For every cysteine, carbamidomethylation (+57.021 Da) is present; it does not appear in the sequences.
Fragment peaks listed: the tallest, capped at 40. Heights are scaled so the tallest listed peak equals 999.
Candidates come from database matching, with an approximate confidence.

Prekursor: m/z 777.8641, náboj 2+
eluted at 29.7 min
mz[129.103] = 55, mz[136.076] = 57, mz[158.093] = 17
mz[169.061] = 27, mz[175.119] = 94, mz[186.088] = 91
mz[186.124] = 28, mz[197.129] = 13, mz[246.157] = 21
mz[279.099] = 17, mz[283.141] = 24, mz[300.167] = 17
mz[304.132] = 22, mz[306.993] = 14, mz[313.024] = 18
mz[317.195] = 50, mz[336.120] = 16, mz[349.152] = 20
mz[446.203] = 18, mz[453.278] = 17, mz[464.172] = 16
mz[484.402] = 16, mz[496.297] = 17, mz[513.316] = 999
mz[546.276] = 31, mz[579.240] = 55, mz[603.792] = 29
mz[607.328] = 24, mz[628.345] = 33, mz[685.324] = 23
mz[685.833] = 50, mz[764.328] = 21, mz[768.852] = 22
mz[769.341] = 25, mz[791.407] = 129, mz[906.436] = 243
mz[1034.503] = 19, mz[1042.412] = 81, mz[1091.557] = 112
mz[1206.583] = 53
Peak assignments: 175.119 (y1 +R) | 246.157 (y2 +A) | 317.195 (y3 +A) | 513.316 (y5 +PV) | 628.345 (y6 +D) | 791.407 (y7 +Y) | 906.436 (y8 +D) | 1091.557 (y10 +GK) | 546.276 (y10++) | 1206.583 (y11 +D) | 603.792 (y11++) | 685.324 (y12++ +Y) | 186.088 (b2 +AN) | 349.152 (b3 +Y) | 764.328 (b7) | 1042.412 (b9 +YD) | 300.167 (y3-NH3) | 169.061 (b2-NH3) | 158.093 (a2) | 768.852 (prec-H2O++) | 186.124 (int. GK) | 197.129 (int. PV) | 279.099 (int. YD) | 336.120 (int. YDG) | 136.076 (imm. Y)
Candidates, best first: {"ANYDGKDYDPVAAR": 0.99}
Mods: none; Chemical formula: C67H99N19O24; Monoisotopic mass: 1553.7110 Da; Matched intensity: 85%; Cleavages seen: 10 of 13; Species: Homo sapiens; Precursor neutral mass: 1553.714 Da

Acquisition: Sample from Homo sapiens. Fragmentation | HCD.